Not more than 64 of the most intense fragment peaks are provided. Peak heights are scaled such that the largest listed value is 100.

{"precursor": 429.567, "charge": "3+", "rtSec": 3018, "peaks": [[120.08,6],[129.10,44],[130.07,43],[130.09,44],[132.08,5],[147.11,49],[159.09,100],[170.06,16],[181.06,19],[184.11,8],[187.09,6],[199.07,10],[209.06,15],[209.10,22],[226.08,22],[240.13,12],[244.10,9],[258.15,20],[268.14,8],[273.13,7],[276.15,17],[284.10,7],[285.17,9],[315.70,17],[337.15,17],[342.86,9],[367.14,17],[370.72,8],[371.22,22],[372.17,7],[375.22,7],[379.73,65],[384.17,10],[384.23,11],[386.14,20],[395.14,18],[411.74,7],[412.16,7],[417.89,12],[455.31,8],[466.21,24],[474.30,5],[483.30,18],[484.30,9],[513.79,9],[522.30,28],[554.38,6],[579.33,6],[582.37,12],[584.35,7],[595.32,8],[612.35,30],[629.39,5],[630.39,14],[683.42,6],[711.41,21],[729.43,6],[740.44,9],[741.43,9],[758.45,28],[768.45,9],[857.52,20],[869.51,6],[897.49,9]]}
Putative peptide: ENWVQRVVEK
Probability correct: 0.99
Formula: C57H91N17O17; Explained intensity: 54%; Bond coverage: 9 of 9; Taxon: Homo sapiens; Precursor neutral mass: 1285.679 Da; Stretches of unproven order: none
Ions assigned: 129.10 is y_1-H2O+ | 130.09 is y_1-NH3+ | 147.11 is y_1+ | 159.09 is imm W | 226.08 is b_2-H2O+ | 244.10 is b_2+ | 258.15 is y_2-H2O+ | 276.15 is y_2+ | 285.17 is int(QR) | 315.70 is y_5++ | 370.72 is y_6-H2O++ | 371.22 is y_6-NH3++ | 375.22 is y_3+ | 379.73 is y_6++ | 384.23 is int(VQR) | 412.16 is b_3-H2O+ | 474.30 is y_4+ | 483.30 is int(VQRV) | 513.79 is y_8-NH3++ | 522.30 is y_8++ | 579.33 is y_9++ | 740.44 is y_6-H2O+ | 758.45 is y_6+ | 857.52 is y_7+

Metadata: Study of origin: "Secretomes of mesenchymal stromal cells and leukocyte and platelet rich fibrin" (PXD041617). Taxon: Homo sapiens. Sample conditions: material: L-PRF conditioned medium; extract: conditioned medium, 3 kDa ultrafiltration. For digestion, trypsin was used. Recorded with HCD fragmentation (instrument: LTQ Orbitrap Elite).